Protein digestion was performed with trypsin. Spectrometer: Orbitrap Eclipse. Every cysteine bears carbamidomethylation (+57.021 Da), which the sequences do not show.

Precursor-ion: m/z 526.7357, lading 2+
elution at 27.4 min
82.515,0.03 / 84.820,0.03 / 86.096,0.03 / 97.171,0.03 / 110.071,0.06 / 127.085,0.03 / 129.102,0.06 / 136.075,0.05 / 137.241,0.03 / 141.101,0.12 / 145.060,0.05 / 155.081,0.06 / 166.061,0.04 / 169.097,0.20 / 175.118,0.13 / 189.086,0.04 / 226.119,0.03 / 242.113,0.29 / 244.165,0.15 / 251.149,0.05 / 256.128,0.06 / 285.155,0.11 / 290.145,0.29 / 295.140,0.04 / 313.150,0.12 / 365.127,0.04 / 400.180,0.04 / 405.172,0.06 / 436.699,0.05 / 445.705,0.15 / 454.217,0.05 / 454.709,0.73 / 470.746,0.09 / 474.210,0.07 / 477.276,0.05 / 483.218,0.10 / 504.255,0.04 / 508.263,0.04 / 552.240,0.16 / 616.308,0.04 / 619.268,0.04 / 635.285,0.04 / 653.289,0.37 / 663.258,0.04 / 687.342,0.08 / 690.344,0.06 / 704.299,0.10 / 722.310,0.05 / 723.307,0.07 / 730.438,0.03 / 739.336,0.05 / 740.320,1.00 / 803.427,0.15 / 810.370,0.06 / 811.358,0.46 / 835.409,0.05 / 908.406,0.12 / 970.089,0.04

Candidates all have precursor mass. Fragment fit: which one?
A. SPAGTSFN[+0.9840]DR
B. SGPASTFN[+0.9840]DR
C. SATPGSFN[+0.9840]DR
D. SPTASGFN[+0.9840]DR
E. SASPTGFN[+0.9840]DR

Answer: B
Looking at matched b and y ions, we get 8 for A, 14 for B, 5 for C, 5 for D and 5 for E.

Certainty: confident, 99%
Annotated peaks: 175.118: y(1); 290.145: y(2); 405.172: y(3); 552.240: y(4); 653.289: y(5); 740.320: y(6); 811.358: y(7); 908.406: y(8); 454.709: y(8) 2+; 483.218: y(9) 2+; 145.060: b(2); 242.113: b(3); 313.150: b(4); 400.180: b(5); 722.310: y(6)-H2O; 445.705: y(8)-H2O 2+; 474.210: y(9)-H2O 2+; 295.140: b(4)-H2O; 285.155: a(4); 127.085: GP-CO internal; 141.101: PA-CO internal; 155.081: GP internal; 169.097: PA internal; 189.086: ST internal; 226.119: GPA internal; 256.128: PAS internal; 619.268: PASTFN[+0.9840] internal